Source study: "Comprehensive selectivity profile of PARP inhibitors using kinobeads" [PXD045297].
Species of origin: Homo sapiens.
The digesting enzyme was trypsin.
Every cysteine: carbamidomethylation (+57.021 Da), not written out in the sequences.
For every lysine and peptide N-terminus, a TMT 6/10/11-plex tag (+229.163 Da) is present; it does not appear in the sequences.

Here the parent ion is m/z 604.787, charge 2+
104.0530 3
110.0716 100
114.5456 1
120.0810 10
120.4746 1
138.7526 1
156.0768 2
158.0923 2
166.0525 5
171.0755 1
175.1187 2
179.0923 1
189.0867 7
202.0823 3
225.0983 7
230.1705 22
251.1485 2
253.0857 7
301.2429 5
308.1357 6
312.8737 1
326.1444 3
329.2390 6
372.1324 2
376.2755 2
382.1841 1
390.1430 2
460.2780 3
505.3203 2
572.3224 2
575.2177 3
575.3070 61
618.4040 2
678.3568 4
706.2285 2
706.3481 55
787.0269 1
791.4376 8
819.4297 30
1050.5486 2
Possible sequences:
1. VMDMLHSM[Oxidation] (99%)
Molecular formula: C47[13C]4H86N11[15N]O15S3
Share of listed intensity explained: 86%
Bond coverage: 7 of 7
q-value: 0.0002
Protein match: Pyridoxal kinase (PDXK, O00764)
Protein positions: 171-178
Protein's organism: Homo sapiens
Observed mass: 1207.559 Da
Cleavage: one end was not made by the enzyme
Order not fixed by the main ion series: none
Peak labels: {"110.0716": "Imm-H", "575.3070": "b3", "706.3481": "b4", "819.4297": "b5", "230.1705": "cleaved tag", "791.4376": "a5", "189.0867": "y2-CH4SO", "225.0983": "HS internal", "253.0857": "y2", "329.2390": "b1", "301.2429": "a1", "166.0525": "y1", "104.0530": "Imm-M", "460.2780": "b2", "326.1444": "y3-CH4SO", "390.1430": "y3", "372.1324": "y3-H2O", "251.1485": "LH internal"}